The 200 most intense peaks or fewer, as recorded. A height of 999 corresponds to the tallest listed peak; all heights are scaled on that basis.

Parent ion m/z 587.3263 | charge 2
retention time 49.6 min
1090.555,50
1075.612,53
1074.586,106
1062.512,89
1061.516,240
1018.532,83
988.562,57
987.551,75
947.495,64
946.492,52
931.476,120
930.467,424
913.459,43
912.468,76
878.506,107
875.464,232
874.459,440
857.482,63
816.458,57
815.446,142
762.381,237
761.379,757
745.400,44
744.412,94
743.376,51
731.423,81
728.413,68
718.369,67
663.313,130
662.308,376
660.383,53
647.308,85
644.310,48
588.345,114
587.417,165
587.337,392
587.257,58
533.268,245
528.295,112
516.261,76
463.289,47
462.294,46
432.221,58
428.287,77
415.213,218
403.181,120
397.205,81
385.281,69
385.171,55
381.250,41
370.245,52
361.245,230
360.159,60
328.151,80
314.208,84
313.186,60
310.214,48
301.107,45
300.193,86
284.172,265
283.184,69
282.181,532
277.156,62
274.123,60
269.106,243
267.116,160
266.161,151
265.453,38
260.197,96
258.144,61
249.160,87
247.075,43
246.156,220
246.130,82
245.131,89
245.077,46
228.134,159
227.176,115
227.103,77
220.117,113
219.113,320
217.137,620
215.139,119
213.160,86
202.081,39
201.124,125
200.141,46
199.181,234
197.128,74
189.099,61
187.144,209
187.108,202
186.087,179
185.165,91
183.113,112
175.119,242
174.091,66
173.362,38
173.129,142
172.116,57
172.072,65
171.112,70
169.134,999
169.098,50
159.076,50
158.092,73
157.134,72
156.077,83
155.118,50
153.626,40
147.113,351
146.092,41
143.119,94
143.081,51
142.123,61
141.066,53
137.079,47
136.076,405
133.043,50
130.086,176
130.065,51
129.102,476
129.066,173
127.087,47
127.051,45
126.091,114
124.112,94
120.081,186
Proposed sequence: VSIIVETGEAR (high, 99%)
PTMs: none | Molecular formula: C50H88N14O18 | Theoretical neutral mass: 1172.6401 Da | Precursor mass error: -1.7 ppm | Residues whose order the peaks leave open: G8-E9
Peak labels:
m/z 158.092: y_1-NH3
m/z 169.098: b_2-H2O
m/z 175.119: y_1
m/z 187.108: b_2
m/z 246.156: y_2
m/z 282.181: b_3-H2O
m/z 283.184: b_3-H2O isotope
m/z 300.193: b_3
m/z 314.208: int SII
m/z 432.221: y_4
m/z 533.268: y_5
m/z 662.308: y_6
m/z 663.313: y_6 isotope
m/z 743.376: y_7-H2O
m/z 761.379: y_7
m/z 762.381: y_7 isotope
m/z 874.459: y_8
m/z 875.464: y_8 isotope
m/z 987.551: y_9
m/z 988.562: y_9 isotope
m/z 1074.586: y_10

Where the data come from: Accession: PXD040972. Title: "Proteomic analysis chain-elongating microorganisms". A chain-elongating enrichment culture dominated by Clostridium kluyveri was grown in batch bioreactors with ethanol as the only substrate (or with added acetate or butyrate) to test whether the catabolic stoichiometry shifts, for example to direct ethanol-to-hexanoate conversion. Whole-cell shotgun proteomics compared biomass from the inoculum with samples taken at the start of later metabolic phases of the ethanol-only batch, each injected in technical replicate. The protease used was trypsin. Spectra were acquired by HCD fragmentation; the instrument was Q Exactive.